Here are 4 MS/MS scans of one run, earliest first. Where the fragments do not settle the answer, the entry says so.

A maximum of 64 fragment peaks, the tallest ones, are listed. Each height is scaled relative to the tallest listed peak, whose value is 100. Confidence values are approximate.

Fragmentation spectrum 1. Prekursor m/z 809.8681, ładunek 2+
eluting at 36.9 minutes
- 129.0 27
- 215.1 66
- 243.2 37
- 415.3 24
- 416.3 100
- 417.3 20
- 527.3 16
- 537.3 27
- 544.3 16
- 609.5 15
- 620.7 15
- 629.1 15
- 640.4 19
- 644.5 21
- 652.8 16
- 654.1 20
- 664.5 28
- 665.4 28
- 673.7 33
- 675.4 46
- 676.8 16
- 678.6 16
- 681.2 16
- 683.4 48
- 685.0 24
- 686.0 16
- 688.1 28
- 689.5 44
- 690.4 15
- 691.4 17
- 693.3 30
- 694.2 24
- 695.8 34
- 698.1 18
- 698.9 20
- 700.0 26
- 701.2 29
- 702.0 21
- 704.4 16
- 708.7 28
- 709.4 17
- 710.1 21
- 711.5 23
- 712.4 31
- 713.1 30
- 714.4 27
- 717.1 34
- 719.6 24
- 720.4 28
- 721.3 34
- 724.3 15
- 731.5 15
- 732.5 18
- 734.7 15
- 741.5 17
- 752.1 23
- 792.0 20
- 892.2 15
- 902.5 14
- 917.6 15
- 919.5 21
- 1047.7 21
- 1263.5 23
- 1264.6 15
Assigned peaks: 416.3 (y4), 544.3 (y5 +Q), 675.4 (y6 +M), 1047.7 (y9 +ENE), 1263.5 (y11 +SE), 243.2 (b2 +EI), 701.2 (b6), 527.3 (y5-NH3), 683.4 (b6-H2O), 215.1 (a2), 415.3 (a4), 417.3 (y4 13C), 1264.6 (y11 13C)
Match: EILSEENEMQPN[Deamidated]GK (confidence 98%)

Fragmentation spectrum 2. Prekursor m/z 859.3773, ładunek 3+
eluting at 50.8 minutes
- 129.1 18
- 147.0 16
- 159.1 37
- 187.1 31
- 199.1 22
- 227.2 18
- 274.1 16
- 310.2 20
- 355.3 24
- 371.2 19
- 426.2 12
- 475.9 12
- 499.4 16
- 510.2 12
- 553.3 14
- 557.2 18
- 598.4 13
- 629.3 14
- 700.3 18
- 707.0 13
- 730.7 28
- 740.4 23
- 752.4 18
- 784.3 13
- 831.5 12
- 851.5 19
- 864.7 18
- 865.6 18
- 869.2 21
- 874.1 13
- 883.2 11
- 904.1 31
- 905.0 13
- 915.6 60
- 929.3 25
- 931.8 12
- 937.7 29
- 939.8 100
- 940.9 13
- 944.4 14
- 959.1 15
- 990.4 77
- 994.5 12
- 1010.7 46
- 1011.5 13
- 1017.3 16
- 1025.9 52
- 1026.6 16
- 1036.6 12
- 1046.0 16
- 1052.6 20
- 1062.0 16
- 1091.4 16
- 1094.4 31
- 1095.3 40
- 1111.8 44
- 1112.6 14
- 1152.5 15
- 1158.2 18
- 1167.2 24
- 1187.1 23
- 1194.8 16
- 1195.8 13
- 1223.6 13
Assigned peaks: 147.0 (y1 +K), 310.2 (y2 +Y), 937.7 (y7), 1052.6 (y8 +N[Deamidated]), 1194.8 (y10 +AA), 929.3 (y15 2+), 1010.7 (y16 2+ +Y), 1046.0 (y17 2+ +A), 1094.4 (y18 2+ +P), 1152.5 (y19 2+ +D), 187.1 (b2 +GE), 274.1 (b3 +S), 557.2 (b6 +DPA), 129.1 (y1-H2O), 371.2 (b4-H2O), 831.5 (b8-NH3), 159.1 (a2)
Match: GESDPAYQQYQDAAN[Deamidated]NLREDYK (confidence 85%) or GESDPAYQQYQDAANN[Deamidated]LREDYK (confidence 10%)
The fragments leave the site open.

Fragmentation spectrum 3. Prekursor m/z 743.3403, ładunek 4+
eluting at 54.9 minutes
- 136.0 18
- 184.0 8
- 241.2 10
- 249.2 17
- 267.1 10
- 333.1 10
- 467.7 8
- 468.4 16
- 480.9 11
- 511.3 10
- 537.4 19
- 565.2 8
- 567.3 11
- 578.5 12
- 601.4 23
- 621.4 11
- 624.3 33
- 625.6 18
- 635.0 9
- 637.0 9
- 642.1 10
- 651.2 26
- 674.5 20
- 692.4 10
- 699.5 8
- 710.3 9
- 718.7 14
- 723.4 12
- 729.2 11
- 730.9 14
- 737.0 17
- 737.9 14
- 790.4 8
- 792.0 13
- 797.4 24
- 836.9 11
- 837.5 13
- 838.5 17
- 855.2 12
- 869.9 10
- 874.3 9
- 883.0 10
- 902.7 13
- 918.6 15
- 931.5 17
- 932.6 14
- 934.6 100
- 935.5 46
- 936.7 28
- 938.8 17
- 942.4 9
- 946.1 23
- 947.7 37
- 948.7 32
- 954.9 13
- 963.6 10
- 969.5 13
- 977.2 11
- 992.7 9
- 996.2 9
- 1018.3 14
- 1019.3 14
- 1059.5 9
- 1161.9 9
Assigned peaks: 537.4 (y4), 624.3 (y5 +S), 723.4 (y6 +V), 837.5 (y7 +N), 934.6 (y8 +P), 267.1 (b2 +EH), 567.3 (b5 +AND), 480.9 (b8 2+ +QQH), 601.4 (b10 2+ +IQ), 883.0 (b15 2+), 954.9 (b17 2+ +GS), 249.2 (b2-H2O), 136.0 (Y immonium), 935.5 (y8 13C)
Match: EHANDQQHIQVYEN[Deamidated]GGSQPNVSSQFR (confidence 70%) or EHANDQQHIQ[Deamidated]VYENGGSQPNVSSQFR (confidence 10%) or EHANDQQHIQVYENGGSQPN[Deamidated]VSSQFR (confidence 5%)
The fragments leave the site open.

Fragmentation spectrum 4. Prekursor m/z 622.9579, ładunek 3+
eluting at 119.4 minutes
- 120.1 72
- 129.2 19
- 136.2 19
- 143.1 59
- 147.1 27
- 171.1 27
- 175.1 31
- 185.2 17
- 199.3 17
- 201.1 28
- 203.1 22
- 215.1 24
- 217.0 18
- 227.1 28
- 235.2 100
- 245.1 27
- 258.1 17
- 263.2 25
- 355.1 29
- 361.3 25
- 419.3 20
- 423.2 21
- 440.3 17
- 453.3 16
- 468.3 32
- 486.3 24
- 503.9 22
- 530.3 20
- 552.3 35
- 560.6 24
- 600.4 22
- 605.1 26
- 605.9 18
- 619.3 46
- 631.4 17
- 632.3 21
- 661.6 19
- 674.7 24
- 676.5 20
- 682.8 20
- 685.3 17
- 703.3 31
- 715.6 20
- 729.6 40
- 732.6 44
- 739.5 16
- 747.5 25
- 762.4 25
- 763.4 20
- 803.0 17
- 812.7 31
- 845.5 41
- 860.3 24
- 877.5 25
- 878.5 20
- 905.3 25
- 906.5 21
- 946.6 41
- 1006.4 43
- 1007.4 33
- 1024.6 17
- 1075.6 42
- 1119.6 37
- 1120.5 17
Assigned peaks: 147.1 (y1 +K), 468.3 (y4 +HAI), 631.4 (y5 +Y), 762.4 (y6 +M), 877.5 (y7 +D), 1006.4 (y8 +E), 503.9 (y8 2+), 1119.6 (y9 +L), 560.6 (y9 2+), 674.7 (y11 2+ +DI), 803.0 (y13 2+ +EQ), 263.2 (b2 +DF), 245.1 (b2-H2O), 235.2 (a2), 120.1 (F immonium), 136.2 (Y immonium), 1007.4 (y8 13C), 1120.5 (y9 13C)
Match: DFEQDILEDMYHAIK (confidence 90%)

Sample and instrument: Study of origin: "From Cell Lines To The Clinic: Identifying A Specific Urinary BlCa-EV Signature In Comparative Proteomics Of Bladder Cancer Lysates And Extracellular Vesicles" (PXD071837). Species of origin: Homo sapiens. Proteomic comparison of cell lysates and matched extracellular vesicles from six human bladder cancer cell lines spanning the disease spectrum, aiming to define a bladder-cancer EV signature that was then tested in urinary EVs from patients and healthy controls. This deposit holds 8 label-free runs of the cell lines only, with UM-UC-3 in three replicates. The proteins were cleaved with trypsin. Mass spectrometer Orbitrap Eclipse, fragmentation HCD. Expect fragment mass errors of up to 0.5 m/z.